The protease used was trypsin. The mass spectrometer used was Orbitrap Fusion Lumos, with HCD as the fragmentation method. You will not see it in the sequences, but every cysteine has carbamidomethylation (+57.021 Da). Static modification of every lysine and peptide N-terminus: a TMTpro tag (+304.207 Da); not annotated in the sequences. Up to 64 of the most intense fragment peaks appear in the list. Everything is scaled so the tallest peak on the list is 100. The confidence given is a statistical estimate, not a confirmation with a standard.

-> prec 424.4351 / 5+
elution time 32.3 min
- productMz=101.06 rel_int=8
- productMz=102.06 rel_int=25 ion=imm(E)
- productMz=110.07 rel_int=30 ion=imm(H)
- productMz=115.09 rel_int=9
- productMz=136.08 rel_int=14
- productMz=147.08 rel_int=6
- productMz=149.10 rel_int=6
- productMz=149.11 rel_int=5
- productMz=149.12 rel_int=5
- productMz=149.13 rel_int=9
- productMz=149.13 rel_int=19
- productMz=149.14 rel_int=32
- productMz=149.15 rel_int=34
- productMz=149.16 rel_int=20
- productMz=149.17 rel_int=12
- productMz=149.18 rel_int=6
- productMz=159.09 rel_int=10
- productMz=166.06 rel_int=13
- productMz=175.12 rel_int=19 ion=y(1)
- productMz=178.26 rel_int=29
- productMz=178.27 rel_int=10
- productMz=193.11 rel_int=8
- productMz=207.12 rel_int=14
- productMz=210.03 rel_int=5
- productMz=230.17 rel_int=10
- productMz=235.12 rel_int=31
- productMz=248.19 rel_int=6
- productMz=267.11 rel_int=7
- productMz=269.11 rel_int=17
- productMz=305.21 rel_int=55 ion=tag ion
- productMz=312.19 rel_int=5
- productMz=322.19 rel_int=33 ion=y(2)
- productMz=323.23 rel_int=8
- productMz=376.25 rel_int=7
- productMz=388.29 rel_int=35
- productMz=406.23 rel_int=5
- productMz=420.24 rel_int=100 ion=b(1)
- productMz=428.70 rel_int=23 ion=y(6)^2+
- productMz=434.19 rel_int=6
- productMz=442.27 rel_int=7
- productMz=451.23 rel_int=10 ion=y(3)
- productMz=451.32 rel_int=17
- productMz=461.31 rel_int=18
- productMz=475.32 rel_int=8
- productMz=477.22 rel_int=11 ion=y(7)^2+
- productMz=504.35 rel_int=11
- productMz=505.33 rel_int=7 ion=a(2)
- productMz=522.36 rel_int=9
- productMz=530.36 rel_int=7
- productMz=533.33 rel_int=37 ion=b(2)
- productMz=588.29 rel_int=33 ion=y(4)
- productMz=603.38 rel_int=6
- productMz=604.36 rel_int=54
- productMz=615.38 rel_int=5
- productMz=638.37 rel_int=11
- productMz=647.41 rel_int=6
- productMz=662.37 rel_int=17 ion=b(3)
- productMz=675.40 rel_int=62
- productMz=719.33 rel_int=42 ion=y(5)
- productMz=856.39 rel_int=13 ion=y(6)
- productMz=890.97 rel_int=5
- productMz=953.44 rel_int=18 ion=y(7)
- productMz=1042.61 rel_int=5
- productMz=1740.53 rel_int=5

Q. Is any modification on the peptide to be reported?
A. No modification to report.

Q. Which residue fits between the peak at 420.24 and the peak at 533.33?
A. Here the gap is 113.09, a match for leucine or isoleucine (L/I) with its residue mass of 113.08.

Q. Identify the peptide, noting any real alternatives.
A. DLEAKPHMHEFR (prob. 99%)

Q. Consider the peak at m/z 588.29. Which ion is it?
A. m/z 588.29: y(4), the last 4 residues (HEFR), charge 1+.

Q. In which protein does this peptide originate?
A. Prolyl 3-hydroxylase 1 (P3h1, Q3V1T4), residues 202 to 213.

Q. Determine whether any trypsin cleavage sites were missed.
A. None.

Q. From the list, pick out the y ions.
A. y1, y2, y3, y4, y5, y6 and y7.